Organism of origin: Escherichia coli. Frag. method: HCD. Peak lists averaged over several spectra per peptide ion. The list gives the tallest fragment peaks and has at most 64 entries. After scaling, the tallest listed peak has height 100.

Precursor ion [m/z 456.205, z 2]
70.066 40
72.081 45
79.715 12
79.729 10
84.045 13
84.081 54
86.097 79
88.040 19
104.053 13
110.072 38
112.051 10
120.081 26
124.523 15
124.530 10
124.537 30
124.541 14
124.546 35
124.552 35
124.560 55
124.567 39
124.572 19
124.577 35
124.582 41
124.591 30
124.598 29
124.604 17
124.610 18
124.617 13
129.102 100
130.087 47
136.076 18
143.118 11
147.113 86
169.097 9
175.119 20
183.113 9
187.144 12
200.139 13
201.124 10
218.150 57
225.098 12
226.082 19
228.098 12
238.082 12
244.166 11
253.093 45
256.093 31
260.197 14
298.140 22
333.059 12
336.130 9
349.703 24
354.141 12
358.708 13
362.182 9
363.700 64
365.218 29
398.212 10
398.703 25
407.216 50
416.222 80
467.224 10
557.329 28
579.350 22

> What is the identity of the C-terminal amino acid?
It is lysine (K).

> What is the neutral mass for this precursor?
910.395 Da [(m/z − 1.00728) × 2].

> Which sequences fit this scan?
- DH[Phospho]TLFAK (0.99)

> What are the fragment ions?
immonium K-NH3 (84.08); immonium L/I (86.10); a1 (88.04); immonium H (110.07); immonium F (120.08); y1-H2O (129.10); y1-NH3 (130.09); y1 (147.11); y2-H2O (200.14); y2-NH3 (201.12); y2 (218.15); b2 (333.06); y3 (365.22); prec-H3PO4++ (407.22); y5 (579.35)